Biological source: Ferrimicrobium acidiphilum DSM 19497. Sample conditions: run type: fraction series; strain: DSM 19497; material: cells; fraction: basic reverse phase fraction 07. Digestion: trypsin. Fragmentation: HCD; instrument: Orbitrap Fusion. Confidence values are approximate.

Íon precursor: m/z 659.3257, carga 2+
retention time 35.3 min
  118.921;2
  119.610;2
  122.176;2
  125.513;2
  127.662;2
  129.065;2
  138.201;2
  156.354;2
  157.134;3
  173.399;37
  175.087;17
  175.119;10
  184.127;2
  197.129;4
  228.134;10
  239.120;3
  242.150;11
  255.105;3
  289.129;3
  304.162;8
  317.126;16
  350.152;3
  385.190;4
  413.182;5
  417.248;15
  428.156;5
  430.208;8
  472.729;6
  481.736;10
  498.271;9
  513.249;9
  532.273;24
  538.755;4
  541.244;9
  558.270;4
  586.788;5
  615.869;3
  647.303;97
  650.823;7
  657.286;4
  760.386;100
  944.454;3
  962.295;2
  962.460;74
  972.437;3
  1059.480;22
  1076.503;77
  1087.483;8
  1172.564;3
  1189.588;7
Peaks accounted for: 1076.503 [y_9]; 1059.480 [y_9-NH3]; 417.248 [y_3]; 242.150 [b_3]; 175.119 [y_1]; 1189.588 [y_10]; 586.788 [y_10-NH3++]; 538.755 [y_9++]; 1172.564 [y_10-NH3]; 129.065 [b_2]
Best hit: GALFDGDQPEIR - strong
Modifications: none
Chemical formula: C57H88N16O20
Error: +0.6 ppm
Share of listed intensity explained: 23%
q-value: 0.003
Protein match: Type ISP restriction-modification enzyme LLaBIII C-terminal specificity domain-containing protein (FEAC_30410, A0A0D8FPN7)
Location: 181-192
Observed mass: 1316.637 Da